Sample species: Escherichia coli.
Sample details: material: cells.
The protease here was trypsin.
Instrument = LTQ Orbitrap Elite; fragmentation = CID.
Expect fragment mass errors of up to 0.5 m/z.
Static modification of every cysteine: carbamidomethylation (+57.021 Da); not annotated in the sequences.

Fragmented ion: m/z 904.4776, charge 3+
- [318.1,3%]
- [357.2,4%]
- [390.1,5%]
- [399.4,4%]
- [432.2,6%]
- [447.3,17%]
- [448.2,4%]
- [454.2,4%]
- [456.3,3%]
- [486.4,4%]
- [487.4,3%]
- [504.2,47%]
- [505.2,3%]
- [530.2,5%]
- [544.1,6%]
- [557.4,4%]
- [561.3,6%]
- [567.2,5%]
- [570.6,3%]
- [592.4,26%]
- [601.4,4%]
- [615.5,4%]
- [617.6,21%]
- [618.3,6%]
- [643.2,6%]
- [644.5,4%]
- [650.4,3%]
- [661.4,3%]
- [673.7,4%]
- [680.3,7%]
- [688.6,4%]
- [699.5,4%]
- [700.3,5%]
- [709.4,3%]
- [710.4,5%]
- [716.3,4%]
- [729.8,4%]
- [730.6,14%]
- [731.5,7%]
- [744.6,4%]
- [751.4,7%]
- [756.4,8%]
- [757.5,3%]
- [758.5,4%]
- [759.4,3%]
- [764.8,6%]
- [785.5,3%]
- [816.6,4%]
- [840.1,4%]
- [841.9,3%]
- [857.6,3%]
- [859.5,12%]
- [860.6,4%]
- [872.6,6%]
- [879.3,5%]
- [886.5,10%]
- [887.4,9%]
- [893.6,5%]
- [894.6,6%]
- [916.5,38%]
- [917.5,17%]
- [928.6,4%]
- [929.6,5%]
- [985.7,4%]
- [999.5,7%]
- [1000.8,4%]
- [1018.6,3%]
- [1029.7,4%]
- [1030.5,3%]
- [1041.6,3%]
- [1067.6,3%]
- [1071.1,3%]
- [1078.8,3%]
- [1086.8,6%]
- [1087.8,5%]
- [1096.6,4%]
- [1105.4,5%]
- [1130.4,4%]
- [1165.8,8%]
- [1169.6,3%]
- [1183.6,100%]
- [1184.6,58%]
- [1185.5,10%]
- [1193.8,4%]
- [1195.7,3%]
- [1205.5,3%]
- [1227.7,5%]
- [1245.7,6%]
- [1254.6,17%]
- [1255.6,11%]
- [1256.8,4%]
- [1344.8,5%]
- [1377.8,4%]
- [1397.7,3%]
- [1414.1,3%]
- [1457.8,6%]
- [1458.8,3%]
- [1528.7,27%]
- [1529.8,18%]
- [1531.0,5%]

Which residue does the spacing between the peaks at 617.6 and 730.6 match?
Gap 113.0: leucine or isoleucine (L/I), residue mass 113.1.

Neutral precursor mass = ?
The neutral mass is 2710.411 Da, from (m/z − 1.00728) × 3.

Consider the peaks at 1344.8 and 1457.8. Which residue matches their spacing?
Delta = 113.0; match: leucine or isoleucine (L/I) (residue mass 113.1).

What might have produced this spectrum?
LNEDGKTVAAMDVLAPGIGEIIGGSQR (confident, 99%)

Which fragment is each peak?
357.2 = b3, 390.1 = y3, 447.3 = y4, 448.2 = y4 isotope, 454.2 = b4-H2O, 504.2 = y5, 505.2 = y5 isotope, 592.4 = y12++, 617.6 = y6, 730.6 = y7, 731.5 = y7 isotope, 756.4 = b15-NH3++ or b15-H2O++, 758.5 = b7, 859.5 = y8, 860.6 = y8 isotope, 916.5 = y9, 917.5 = y9 isotope, 999.5 = b10, 1183.6 = y12, 1184.6 = y12 isotope, 1245.7 = b12, 1254.6 = y13, 1255.6 = y13 isotope, 1344.8 = b13, 1457.8 = b14, 1458.8 = b14 isotope, 1528.7 = b15, 1529.8 = b15 isotope

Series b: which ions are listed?
b3, b7, b10, b12, b13, b14 and b15.